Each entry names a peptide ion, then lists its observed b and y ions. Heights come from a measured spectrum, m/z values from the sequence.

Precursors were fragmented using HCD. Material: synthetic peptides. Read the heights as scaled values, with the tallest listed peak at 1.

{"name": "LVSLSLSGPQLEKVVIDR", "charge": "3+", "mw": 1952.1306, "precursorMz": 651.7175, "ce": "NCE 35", "mz": [175.119,213.160,290.146,300.192,403.230,500.308,502.298,598.854,601.367,627.364,670.880,727.422,729.462,770.938,827.480,858.504,870.996,971.588,1196.700,1253.721,1340.753], "intensity": [0.770,0.966,0.143,0.371,0.259,0.052,0.357,0.418,0.252,0.691,1.000,0.375,0.272,0.811,0.186,0.333,0.490,0.180,0.190,0.212,0.260], "ion": ["y(1)","b(2)","y(2)","b(3)","y(3)","b(5)","y(4)","y(10)++","y(5)","y(11)++","y(12)++","y(13)++","y(6)","y(14)++","y(15)++","y(7)","y(16)++","y(8)","y(10)","y(11)","y(12)"]}

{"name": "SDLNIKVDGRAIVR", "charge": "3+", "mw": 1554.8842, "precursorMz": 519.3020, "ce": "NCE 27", "mz": [175.119,203.066,316.150,336.219,393.733,430.193,443.267,458.309,507.314,543.277,549.799,563.856,620.878,641.859,677.420,691.394,734.933,770.441,885.468], "intensity": [0.028,0.068,0.052,1.000,0.075,0.089,0.119,0.016,0.397,0.040,0.018,0.250,0.370,0.009,0.144,0.020,0.028,0.014,0.216], "ion": ["y(1)","b(2)","b(3)","y(6)++","y(7)++","b(4)","y(8)++","y(4)","y(9)++","b(5)","b(10)++","y(10)++","y(11)++","b(12)++","y(12)++","b(13)++","y(13)++","b(7)","b(8)"]}

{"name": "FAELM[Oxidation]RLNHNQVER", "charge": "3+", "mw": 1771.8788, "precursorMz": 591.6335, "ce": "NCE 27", "mz": [175.119,219.113,304.162,348.155,382.692,391.699,403.230,448.720,496.255,505.262,531.289,564.785,583.313,621.806,645.331,656.831,685.835,713.373,735.370,764.376,777.894,782.390,799.891,813.412,877.460,896.433,991.503,1009.517], "intensity": [0.089,0.354,0.027,0.126,0.017,0.123,0.051,0.028,0.022,0.012,0.105,0.115,0.112,0.101,0.215,0.211,0.045,0.406,0.024,0.016,1.000,0.096,0.056,0.503,0.020,0.035,0.072,0.012], "ion": ["y(1)","b(2)","y(2)","b(3)","b(6)++","y(6)++","y(3)","y(7)++","b(8)++","y(8)++","y(4)","b(9)++","y(9)++","b(10)++","y(5)","y(10)++","b(11)++","y(11)++","b(12)++","b(6)","y(12)++","y(6)","b(13)++","y(13)++","b(7)","y(7)","b(8)","y(8)"]}

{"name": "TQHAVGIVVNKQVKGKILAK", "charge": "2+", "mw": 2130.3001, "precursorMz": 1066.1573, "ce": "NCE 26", "mz": [331.234,367.172,438.210,444.318,537.278,594.299,629.434,707.383,806.452,901.044,951.604,957.586,993.105,1226.794,1325.863,1424.931,1595.037], "intensity": [0.151,0.265,0.363,0.145,0.671,0.183,0.182,0.314,0.247,0.263,0.958,0.989,1.000,0.225,0.348,0.194,0.307], "ion": ["y(3)","b(3)","b(4)","y(4)","b(5)","b(6)","y(6)","b(7)","b(8)","b(17)++","y(18)++","b(18)++","b(19)++","y(11)","y(12)","y(13)","y(15)"]}

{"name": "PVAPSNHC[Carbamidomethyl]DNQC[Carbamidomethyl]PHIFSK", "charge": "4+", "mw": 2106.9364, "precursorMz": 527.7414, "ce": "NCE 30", "mz": [147.113,197.128,234.145,268.166,364.708,381.213,494.297,514.891,538.889,581.916,614.267,631.356,637.946,670.969,703.303,728.409,771.832,872.370,888.440,920.896], "intensity": [0.189,0.366,0.070,0.168,0.180,0.132,0.117,0.151,0.054,0.040,1.000,0.034,0.906,0.054,0.122,0.453,0.067,0.092,0.090,0.249], "ion": ["y(1)","b(2)","y(2)","b(3)","y(6)++","y(3)","y(4)","y(12)+++","b(14)+++","y(14)+++","y(15)+++","y(5)","y(16)+++","y(17)+++","y(11)++","y(6)","y(12)++","y(14)++","y(7)","y(15)++"]}

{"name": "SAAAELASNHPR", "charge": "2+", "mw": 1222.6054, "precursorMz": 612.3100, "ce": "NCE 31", "mz": [159.076,230.114,272.172,301.151,462.238,497.757,525.254,533.275,610.306,681.343,794.427,923.469,994.506], "intensity": [0.311,0.556,0.346,0.210,0.167,0.224,0.162,0.374,0.464,1.000,0.463,0.449,0.254], "ion": ["b(2)","b(3)","y(2)","b(4)","y(8)++","y(9)++","b(11)++","y(10)++","y(5)","y(6)","y(7)","y(8)","y(9)"]}

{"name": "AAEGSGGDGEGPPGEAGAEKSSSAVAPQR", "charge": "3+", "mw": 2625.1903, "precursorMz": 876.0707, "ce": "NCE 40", "mz": [143.081,175.119,272.124,303.178,329.146,400.230,471.267,515.786,570.336,641.373,644.336,679.855,728.405,744.376,772.887,815.437,821.413,869.940,898.450,902.469,991.482,1030.564,1159.607,1230.644,1287.665,1358.702,1487.745,1544.766,1641.819], "intensity": [0.519,0.354,0.069,0.053,0.102,0.791,0.617,0.094,0.249,0.250,0.074,0.106,0.337,0.040,0.137,0.476,0.482,1.000,0.307,0.843,0.060,0.433,0.277,0.147,0.426,0.403,0.082,0.162,0.440], "ion": ["b(2)","y(1)","b(3)","y(2)","b(4)","y(3)","y(4)","y(10)++","y(5)","y(6)","y(13)++","y(14)++","y(7)","y(15)++","y(16)++","y(8)","y(17)++","y(18)++","y(19)++","y(9)","y(21)++","y(10)","y(11)","y(12)","y(13)","y(14)","y(15)","y(16)","y(17)"]}

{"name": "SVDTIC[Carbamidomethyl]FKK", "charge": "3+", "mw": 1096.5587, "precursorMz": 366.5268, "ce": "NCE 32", "mz": [147.113,187.108,275.208,291.657,302.135,348.199,398.723,403.182,422.276,456.236,582.307,695.391,796.439,911.466], "intensity": [1.000,0.301,0.408,0.018,0.034,0.064,0.051,0.017,0.286,0.050,0.954,0.372,0.063,0.036], "ion": ["y(1)","b(2)","y(2)","y(4)++","b(3)","y(5)++","y(6)++","b(4)","y(3)","y(7)++","y(4)","y(5)","y(6)","y(7)"]}

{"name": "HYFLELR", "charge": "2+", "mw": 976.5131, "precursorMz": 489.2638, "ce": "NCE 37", "mz": [175.119,288.203,301.130,339.203,417.246,448.198,530.330,561.282,677.398,690.325,840.461], "intensity": [0.572,0.849,0.639,0.019,0.076,0.068,0.203,0.037,1.000,0.032,0.969], "ion": ["y(1)","y(2)","b(2)","y(5)++","y(3)","b(3)","y(4)","b(4)","y(5)","b(5)","y(6)"]}

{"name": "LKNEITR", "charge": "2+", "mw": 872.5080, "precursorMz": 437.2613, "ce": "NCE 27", "mz": [175.119,242.186,276.167,356.229,380.719,389.251,485.272,518.293,598.356,632.336,760.431], "intensity": [0.038,0.140,0.038,0.026,0.349,0.070,0.005,0.101,0.006,1.000,0.073], "ion": ["y(1)","b(2)","y(2)","b(3)","y(6)++","y(3)","b(4)","y(4)","b(5)","y(5)","y(6)"]}

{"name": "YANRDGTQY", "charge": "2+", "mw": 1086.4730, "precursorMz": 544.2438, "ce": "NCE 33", "mz": [182.081,235.108,310.140,339.154,389.678,453.707,505.252,620.279,677.300,739.337,778.348,853.380,906.406,924.417], "intensity": [0.878,0.413,0.102,0.039,0.112,0.085,0.260,0.442,0.518,0.128,1.000,0.807,0.867,0.660], "ion": ["y(1)","b(2)","y(2)","b(6)++","b(7)++","b(8)++","b(4)","b(5)","b(6)","y(6)","b(7)","y(7)","b(8)","y(8)"]}

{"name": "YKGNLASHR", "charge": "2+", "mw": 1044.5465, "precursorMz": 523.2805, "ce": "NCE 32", "mz": [175.119,292.166,292.169,399.210,441.749,470.247,576.314,583.331,697.374,754.395,882.490], "intensity": [0.163,0.127,0.127,0.072,0.312,0.123,0.048,0.084,0.112,1.000,0.032], "ion": ["y(1)","b(2)","y(5)++","y(3)","y(8)++","y(4)","b(5)","y(5)","y(6)","y(7)","y(8)"]}

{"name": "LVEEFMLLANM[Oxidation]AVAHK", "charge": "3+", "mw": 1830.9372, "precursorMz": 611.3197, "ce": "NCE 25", "mz": [147.113,213.160,284.172,342.202,355.209,429.219,454.277,471.245,485.761,525.314,542.303,607.823,672.350,681.357,745.878,749.354,786.393,810.400,857.430,859.934,862.438,970.514,1083.598], "intensity": [0.012,0.217,0.010,0.018,0.045,0.012,0.012,0.011,0.024,0.022,0.037,0.056,0.009,0.103,0.124,0.009,0.040,1.000,0.085,0.172,0.012,0.057,0.030], "ion": ["y(1)","b(2)","y(2)","b(3)","y(3)","y(8)++","y(4)","b(4)","y(9)++","y(5)","y(10)++","y(11)++","y(6)","y(12)++","y(13)++","b(6)","y(7)","y(14)++","y(8)","y(15)++","b(7)","y(9)","y(10)"]}

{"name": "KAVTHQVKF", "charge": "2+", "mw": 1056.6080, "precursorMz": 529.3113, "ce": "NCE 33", "mz": [166.086,294.181,299.208,333.190,446.772,521.308,658.367,665.373,759.415,764.441,858.483,929.520], "intensity": [0.186,0.832,0.271,0.449,0.503,0.213,0.229,0.445,0.358,1.000,0.448,0.504], "ion": ["y(1)","y(2)","b(3)","b(6)++","b(8)++","y(4)","y(5)","b(6)","y(6)","b(7)","y(7)","y(8)"]}